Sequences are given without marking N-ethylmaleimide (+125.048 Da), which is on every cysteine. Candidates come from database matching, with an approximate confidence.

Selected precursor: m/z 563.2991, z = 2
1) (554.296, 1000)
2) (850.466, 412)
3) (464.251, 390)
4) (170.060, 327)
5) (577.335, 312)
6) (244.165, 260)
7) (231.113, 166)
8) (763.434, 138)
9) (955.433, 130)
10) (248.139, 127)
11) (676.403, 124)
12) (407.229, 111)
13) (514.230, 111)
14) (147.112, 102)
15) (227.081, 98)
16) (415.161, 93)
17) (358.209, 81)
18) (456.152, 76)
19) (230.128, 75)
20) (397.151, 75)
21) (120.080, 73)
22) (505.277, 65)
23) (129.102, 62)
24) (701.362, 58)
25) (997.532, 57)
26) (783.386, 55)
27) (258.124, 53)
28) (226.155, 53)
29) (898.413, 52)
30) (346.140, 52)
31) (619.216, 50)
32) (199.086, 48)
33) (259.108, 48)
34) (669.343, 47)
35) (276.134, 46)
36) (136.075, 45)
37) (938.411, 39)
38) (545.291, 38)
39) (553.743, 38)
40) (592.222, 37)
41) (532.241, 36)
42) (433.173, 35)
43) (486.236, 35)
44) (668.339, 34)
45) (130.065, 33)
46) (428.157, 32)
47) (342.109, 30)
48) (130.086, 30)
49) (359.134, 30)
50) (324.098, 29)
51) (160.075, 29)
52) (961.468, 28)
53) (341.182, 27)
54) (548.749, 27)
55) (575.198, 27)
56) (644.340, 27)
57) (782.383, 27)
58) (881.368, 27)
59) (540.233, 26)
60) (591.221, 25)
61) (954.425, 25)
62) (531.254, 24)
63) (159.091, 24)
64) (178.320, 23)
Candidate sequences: {"QFSSVLGPYK": "95%"}
Elemental formula: C53H80N12O15 | Theoretical neutral mass: 1124.5866 Da | Matched intensity: 57% | Measured neutral mass: 1124.584 Da | Termini: one end was not made by the enzyme
Peak labels: F immonium = 120.080, y1-H2O = 129.102, y1-NH3 = 130.086, Y immonium = 136.075, y1 = 147.112, a2 = 248.139, b2-H2O = 258.124, b2-NH3 = 259.108, b2 = 276.134, b3-NH3 = 346.140, y3 = 407.229, b4-NH3 = 433.173, y4 = 464.251, b5-H2O = 531.254, b5-NH3 = 532.241, prec-H2O^2+ = 554.296, y5 = 577.335, b6-H2O = 644.340, y6 = 676.403, b7-H2O = 701.362, y7 = 763.434, y8 = 850.466, b9-H2O = 961.468, y9 = 997.532

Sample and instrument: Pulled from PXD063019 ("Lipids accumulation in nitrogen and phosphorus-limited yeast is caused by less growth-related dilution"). The study's record names Yarrowia lipolytica and Rhodotorula toruloides. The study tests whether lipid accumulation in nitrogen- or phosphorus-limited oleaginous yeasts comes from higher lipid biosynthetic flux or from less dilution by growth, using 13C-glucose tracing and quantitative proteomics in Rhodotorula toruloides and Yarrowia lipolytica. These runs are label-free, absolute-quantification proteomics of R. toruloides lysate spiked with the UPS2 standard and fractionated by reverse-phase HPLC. Peptides were generated by digestion with trypsin. Fragment ions were generated by HCD.